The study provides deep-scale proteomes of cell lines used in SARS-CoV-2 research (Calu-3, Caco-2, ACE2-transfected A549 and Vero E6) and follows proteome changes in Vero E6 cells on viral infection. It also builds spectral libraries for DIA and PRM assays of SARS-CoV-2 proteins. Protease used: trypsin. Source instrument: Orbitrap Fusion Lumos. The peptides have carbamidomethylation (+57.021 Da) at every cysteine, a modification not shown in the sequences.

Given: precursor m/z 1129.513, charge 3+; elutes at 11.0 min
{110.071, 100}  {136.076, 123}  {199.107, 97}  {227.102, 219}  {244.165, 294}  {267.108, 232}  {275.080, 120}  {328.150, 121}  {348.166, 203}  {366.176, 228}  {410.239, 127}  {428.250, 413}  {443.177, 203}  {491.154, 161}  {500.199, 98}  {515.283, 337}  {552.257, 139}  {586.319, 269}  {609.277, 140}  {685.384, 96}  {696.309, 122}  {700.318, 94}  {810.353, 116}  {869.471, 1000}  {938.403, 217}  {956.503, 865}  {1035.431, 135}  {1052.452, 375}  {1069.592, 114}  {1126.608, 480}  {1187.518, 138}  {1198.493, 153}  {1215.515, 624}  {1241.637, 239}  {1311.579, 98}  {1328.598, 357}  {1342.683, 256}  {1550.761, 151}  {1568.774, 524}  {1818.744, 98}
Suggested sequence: HEVWGSNQNYICNTDPETDGLSPSVASPSPK
P(correct): 99%
Elemental formula: C144H216N40O53S
Matched intensity: 99%
Residues whose order the peaks leave open: H1-E2, C12-D15, P16-E17, P23-S24, P28-S29, P30-K31
Fragment annotation:
{110.071, 100}[Imm-H]  {136.076, 123}[Imm-Y]  {199.107, 97}[int PE-CO]  {227.102, 219}[int PE]  {244.165, 294}[y2]  {267.108, 232}[b2]  {275.080, 120}[int CN]  {328.150, 121}[int PET]  {348.166, 203}[b3-H2O]  {366.176, 228}[b3]  {410.239, 127}[y4-H2O]  {428.250, 413}[y4]  {443.177, 203}[int TDPE]  {491.154, 161}[int CNTD]  {500.199, 98}[int PETDG]  {515.283, 337}[y5]  {552.257, 139}[b4]  {586.319, 269}[y6]  {609.277, 140}[b5]  {685.384, 96}[y7]  {696.309, 122}[b6]  {700.318, 94}[unassigned]  {810.353, 116}[b7]  {869.471, 1000}[y9]  {938.403, 217}[b8]  {956.503, 865}[y10]  {1035.431, 135}[b9-NH3]  {1052.452, 375}[b9]  {1069.592, 114}[y11]  {1126.608, 480}[y12]  {1187.518, 138}[a10]  {1198.493, 153}[b10-NH3]  {1215.515, 624}[b10]  {1241.637, 239}[y13]  {1311.579, 98}[b11-NH3]  {1328.598, 357}[b11]  {1342.683, 256}[y14]  {1550.761, 151}[y16-H2O]  {1568.774, 524}[y16]  {1818.744, 98}[b15]